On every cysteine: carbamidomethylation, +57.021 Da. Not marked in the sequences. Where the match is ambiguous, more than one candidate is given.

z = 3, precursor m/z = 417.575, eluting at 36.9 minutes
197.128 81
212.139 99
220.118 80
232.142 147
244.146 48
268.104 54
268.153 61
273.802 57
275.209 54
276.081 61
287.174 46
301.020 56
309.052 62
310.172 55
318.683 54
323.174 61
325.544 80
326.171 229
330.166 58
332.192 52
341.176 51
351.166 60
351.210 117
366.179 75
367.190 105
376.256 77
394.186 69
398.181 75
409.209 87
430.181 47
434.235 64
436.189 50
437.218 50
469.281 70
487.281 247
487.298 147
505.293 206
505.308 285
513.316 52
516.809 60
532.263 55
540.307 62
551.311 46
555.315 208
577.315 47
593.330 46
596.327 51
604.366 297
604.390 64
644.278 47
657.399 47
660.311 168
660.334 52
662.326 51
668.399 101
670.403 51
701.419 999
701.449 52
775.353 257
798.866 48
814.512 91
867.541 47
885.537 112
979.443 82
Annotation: 275.209 -> y2 | 376.256 -> y3 | 505.293 -> y4 | 604.366 -> y5 | 701.419 -> y6 | 351.210 -> y6 2+ | 814.512 -> y7 | 885.537 -> y8 | 516.809 -> y9 2+ | 366.179 -> b3 | 437.218 -> b4 | 487.281 -> y4-H2O | 244.146 -> y4-H2O 2+ | 867.541 -> y8-H2O | 326.171 -> internal PVE | 330.166 -> internal VET | 555.315 -> internal PVETK
Best candidate: AFFALPVETKK [near certain]
Modified residues: none
Elemental formula: C61H95N13O15
Calculated monoisotopic mass: 1249.7071 Da
Intensity explained: 45%
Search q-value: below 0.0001
Taxon: Caulobacter vibrioides
Order taken from the database: A1-F2

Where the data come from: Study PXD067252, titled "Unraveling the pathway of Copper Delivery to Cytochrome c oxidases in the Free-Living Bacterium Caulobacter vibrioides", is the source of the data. Sampled organism(s): Caulobacter vibrioides NA1000. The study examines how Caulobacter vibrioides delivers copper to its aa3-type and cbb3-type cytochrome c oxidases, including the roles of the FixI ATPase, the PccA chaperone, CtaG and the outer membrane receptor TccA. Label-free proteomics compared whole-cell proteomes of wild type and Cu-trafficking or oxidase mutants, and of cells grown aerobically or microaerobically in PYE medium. Recorded for this sample: strain: NA1000; material: whole cells. Protein cleavage by trypsin. Acquisition was done on timsTOF Pro.